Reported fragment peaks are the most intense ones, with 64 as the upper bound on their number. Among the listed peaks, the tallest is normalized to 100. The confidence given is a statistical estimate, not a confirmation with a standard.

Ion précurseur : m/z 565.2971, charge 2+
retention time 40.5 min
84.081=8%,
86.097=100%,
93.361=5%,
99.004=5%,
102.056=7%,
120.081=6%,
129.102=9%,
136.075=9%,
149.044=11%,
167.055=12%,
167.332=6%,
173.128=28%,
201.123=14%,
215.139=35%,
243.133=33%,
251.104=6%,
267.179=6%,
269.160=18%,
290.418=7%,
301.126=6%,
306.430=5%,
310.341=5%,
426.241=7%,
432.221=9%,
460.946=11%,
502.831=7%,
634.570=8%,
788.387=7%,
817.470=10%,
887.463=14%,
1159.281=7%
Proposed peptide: IEVDQIYHL
Match confidence: 99%
PTMs: none
Elemental formula: C52H80N12O16
Calculated monoisotopic mass: 1128.5815 Da
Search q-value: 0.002
Species: Homo sapiens
Measured neutral mass: 1128.580 Da
Annotated peaks: 269.16 -> y2; 432.22 -> y3; 788.39 -> y6; 887.46 -> y7; 243.13 -> b2; 215.14 -> a2; 301.13 -> internal YH; 86.10 -> immonium L/I; 102.06 -> immonium E; 136.08 -> immonium Y

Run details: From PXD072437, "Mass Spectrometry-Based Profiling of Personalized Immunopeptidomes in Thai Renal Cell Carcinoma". Organism: Homo sapiens. Protease: none. Acquisition instrument: Q Exactive HF.